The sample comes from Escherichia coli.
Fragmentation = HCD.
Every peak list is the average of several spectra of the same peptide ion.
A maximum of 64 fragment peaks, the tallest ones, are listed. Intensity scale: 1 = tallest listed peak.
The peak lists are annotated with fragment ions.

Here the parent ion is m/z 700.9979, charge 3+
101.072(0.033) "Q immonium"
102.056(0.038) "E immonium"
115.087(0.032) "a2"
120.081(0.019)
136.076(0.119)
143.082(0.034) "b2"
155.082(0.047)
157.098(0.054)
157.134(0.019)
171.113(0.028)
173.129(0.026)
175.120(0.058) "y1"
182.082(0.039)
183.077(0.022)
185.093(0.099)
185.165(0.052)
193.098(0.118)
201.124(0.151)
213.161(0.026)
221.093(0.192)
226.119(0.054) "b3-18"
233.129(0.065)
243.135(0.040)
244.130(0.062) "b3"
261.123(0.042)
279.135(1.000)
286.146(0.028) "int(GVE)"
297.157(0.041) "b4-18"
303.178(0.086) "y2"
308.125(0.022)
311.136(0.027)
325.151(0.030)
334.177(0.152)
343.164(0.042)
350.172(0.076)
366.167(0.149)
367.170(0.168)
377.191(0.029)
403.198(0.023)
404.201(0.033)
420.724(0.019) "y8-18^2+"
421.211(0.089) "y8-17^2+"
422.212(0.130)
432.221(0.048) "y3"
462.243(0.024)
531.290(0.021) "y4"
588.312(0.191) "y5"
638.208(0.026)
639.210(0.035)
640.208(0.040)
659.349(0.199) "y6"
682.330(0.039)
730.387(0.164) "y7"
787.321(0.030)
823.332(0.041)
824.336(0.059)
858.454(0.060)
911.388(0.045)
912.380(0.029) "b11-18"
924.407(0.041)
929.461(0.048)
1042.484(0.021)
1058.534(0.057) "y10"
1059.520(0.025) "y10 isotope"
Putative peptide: AATAGN[+0.9840]GN[+0.9840]EAAIEAQAAGVEQR (confident, 99%)
Formula: C84H137N27O36
Calculated monoisotopic mass: 2099.9720 Da
Explained intensity: 27%
Bond coverage: 10 of 21
Source protein: Fumarate reductase flavoprotein subunit (frdA, P00363)
Position in protein: 415-436